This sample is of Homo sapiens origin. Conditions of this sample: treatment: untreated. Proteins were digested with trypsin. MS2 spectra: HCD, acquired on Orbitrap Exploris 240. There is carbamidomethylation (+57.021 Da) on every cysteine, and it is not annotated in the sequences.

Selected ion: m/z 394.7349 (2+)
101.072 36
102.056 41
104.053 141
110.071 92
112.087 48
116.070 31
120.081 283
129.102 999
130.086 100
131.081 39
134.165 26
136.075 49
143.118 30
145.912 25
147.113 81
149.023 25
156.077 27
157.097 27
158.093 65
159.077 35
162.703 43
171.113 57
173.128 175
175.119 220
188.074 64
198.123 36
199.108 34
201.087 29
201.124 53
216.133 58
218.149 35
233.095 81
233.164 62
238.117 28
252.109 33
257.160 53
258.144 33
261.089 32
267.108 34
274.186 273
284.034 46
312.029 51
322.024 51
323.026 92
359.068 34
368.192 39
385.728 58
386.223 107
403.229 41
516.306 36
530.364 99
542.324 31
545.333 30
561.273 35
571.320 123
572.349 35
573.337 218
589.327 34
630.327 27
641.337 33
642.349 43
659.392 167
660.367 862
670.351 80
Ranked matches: {"KSGIEVR": "99%"}
PTMs: none
Molecular formula: C33H61N11O11
Mass error: +0.1 ppm
Intensity explained: 37%
Observed mass: 787.455 Da
Marked peaks:
ion	m/z
y(1)	175.119
y(2)	274.186
y(3)	403.229
y(4)	516.306
y(5)	573.337
y(6)	660.367
b(2)	216.133
b(5)^2+	258.144
y(1)-NH3	158.093
y(2)-NH3	257.160
y(6)-H2O	642.349
b(2)-H2O	198.123
b(2)-NH3	199.108
precursor-H2O^2+	385.728
precursor-NH3^2+	386.223
immonium E	102.056
immonium R-NH3	112.087